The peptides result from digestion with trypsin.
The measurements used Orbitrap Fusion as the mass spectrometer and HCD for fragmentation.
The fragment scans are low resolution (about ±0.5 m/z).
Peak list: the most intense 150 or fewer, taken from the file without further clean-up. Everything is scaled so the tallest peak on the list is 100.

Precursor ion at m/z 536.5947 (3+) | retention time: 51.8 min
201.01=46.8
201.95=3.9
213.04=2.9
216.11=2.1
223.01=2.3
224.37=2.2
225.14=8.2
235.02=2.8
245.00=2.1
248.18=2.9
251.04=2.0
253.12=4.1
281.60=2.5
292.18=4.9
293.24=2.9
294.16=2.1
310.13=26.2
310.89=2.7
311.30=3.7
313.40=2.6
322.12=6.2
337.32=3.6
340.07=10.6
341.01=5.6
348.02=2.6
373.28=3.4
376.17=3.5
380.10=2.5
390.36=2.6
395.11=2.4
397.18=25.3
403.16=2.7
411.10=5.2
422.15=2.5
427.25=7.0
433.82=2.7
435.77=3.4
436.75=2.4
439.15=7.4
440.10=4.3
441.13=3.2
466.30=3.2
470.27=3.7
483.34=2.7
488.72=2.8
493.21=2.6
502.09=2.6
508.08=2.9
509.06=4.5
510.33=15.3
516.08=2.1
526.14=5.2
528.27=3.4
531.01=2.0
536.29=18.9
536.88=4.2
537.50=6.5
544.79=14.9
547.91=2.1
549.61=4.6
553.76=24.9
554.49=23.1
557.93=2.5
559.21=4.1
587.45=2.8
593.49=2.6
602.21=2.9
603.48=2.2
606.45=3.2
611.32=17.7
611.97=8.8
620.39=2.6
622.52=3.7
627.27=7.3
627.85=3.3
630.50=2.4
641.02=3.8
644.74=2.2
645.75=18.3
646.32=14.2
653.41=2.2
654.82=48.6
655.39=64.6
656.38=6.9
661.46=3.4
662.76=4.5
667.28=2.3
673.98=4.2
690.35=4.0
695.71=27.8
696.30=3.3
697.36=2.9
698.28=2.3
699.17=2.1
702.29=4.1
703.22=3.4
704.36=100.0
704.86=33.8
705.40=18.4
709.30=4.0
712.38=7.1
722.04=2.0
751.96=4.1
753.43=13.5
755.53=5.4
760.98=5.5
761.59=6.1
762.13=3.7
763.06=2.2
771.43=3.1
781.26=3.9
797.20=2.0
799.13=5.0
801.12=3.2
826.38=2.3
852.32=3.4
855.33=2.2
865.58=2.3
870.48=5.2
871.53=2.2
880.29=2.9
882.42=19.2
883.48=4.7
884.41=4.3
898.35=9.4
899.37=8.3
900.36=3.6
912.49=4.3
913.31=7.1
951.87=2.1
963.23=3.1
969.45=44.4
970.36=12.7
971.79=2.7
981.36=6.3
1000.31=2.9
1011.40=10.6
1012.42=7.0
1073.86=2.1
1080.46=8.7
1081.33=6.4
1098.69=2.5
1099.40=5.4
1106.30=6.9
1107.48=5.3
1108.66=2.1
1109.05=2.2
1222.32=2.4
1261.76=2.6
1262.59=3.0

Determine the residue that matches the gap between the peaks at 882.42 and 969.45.
Peak-to-peak difference 87.03; matches serine (S), residue mass 87.03.

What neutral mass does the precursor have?
From (m/z − 1.00728) × 3 we get 1606.762 Da.

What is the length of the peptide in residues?
Length: 14 residues.

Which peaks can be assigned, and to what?
201.01 is b2, 310.13 is y2, 397.18 is y3, 510.33 is y4, 544.79 is y9-H2O^2, 553.76 is y9^2, 611.32 is y10^2 or a6, 645.75 is y11-H2O^2, 654.82 is y11^2, 696.30 is y5, 704.36 is y12^2, 753.43 is y6, 855.33 is b8, 882.42 is y7, 883.48 is y7 iso1, 969.45 is y8, 970.36 is y8 iso1, 1080.46 is b10-H2O, 1081.33 is b10-H2O iso1

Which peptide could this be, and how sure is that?
SLVSDHSEGWLSYK, probability 99%

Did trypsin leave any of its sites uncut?
None.